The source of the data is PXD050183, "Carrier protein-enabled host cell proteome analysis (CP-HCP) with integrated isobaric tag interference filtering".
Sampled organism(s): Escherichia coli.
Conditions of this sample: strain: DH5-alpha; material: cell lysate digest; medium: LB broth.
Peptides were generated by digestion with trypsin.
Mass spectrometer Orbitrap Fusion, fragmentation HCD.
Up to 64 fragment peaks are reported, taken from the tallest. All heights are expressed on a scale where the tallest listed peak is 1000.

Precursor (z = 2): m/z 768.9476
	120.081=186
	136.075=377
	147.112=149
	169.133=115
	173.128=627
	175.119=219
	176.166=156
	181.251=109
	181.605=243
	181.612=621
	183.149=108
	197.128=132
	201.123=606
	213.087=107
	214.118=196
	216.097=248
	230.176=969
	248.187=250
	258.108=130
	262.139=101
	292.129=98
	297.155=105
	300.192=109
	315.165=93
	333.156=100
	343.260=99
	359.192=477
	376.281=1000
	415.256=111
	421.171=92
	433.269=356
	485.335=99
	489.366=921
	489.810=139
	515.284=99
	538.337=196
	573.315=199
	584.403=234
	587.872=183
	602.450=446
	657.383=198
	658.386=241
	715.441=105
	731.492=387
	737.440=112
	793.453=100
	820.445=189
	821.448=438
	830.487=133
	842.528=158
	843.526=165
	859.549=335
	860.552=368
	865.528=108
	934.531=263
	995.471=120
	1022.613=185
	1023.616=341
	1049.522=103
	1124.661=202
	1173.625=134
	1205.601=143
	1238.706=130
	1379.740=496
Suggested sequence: SLVNTYQEILK(+229.16) (very high, 99%)
Modifications: a TMT 6/10/11-plex tag on K11 | Theoretical neutral mass: 1535.8762 Da | Bonds covered: 8 of 10 | Taxon: Escherichia coli | Neutral mass: 1535.881 Da | Order taken from the database: S1-L2, N4-T5
Matched peaks:
  376.281 y1
  489.366 y2
  602.450 y3
  731.492 y4
  859.549 y5
  1022.613 y6
  201.123 b2
  300.192 b3
  515.284 b5
  842.528 y5-NH3
  173.128 a2
  297.155 int. VNT-H2O
  315.165 int. VNT
  421.171 int. YQE
  136.075 imm. Y
  843.526 y5-NH3 M+1
  860.552 y5 M+1